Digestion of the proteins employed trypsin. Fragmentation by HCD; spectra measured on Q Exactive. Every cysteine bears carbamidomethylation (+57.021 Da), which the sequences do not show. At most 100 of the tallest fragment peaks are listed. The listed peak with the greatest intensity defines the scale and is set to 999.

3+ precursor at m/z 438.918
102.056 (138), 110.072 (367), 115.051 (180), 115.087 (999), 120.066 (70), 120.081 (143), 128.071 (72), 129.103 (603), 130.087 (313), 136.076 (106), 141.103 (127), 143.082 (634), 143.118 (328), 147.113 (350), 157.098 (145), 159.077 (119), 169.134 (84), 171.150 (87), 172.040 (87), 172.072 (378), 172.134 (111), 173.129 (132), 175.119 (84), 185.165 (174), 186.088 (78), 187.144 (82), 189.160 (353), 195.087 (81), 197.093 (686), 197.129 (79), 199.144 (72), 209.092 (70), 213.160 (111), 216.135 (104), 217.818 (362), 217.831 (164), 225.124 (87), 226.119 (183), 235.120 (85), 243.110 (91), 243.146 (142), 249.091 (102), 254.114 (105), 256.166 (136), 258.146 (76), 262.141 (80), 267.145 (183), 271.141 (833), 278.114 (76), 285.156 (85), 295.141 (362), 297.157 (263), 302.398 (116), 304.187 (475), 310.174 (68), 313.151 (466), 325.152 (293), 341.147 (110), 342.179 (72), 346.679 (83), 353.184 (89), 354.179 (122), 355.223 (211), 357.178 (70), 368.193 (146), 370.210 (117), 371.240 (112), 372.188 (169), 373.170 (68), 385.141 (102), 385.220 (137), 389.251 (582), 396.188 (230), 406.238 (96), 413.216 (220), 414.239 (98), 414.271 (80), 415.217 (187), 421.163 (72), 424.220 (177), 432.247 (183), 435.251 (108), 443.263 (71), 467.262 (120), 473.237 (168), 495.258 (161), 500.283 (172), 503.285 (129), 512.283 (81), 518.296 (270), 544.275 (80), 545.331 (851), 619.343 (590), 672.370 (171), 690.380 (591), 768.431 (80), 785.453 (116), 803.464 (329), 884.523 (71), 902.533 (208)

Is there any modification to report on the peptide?
Yes, the peptide is modified: a diglycine remnant of ubiquitin on K11.

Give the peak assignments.
y(1)	147.11
y(2)	389.25
y(3)	518.30
y(4)	619.34
y(4)^2	310.17
y(5)	690.38
y(6)	803.46
y(7)	902.53
b(2)	143.08
b(5)	413.22
b(6)	512.28
y(1)-H2O	129.10
y(1)-NH3	130.09
y(2)-H2O	371.24
y(3)-H2O	500.28
y(5)-H2O	672.37
y(6)-H2O	785.45
y(7)-H2O	884.52
b(5)-NH3	396.19
b(6)-NH3	495.26
a(2)	115.09
a(5)	385.22
int(ANG)	243.11
int(GVV)	256.17
int(NGV)	271.14
int(ANGV)	342.18
int(NGVV)	370.21
int(LATE)	415.22
int(TEK(gg))	473.24
int(ATEK(gg))	544.28
Imm-E	102.06

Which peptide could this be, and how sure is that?
* AANGVVLATEK(gg)K, firm

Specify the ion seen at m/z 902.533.
That's y(7) at m/z 902.533, in other words the last 7 residues (VLATEKK), charge 1+.

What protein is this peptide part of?
Proteasome subunit alpha type-2 (PSMA2, P25787), residues 40 to 51.

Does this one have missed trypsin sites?
No missed sites.